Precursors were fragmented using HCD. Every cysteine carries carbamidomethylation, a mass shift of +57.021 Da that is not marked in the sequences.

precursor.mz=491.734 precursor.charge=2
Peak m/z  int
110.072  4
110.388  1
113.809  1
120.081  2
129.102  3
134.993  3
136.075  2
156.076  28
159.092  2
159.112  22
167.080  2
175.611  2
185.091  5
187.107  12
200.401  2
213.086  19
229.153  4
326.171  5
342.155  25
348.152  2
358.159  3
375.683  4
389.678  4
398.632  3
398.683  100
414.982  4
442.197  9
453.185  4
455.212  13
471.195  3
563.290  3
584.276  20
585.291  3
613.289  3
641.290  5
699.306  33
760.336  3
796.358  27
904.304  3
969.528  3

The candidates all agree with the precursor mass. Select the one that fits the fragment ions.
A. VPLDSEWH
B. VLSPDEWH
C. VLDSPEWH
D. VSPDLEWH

D; VSPDLEWH. Matched ions (b and y): 4 for A, 4 for B, 4 for C and 9 for D.

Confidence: 99%
Fragment assignments: imm. H at 110.072, y1 at 156.076, imm. W at 159.092, a2 at 159.112, int SP-H2O at 167.080, int SP at 185.091, b2 at 187.107, int PD at 213.086, int PDL at 326.171, y2 at 342.155, int DLE at 358.159, y6-H2O^2 at 389.678, y6^2 at 398.683, y7^2 at 442.197, y3-H2O at 453.185, int PDLE at 455.212, y3 at 471.195, y4 at 584.276, int PDLEW at 641.290, y5 at 699.306, y6 at 796.358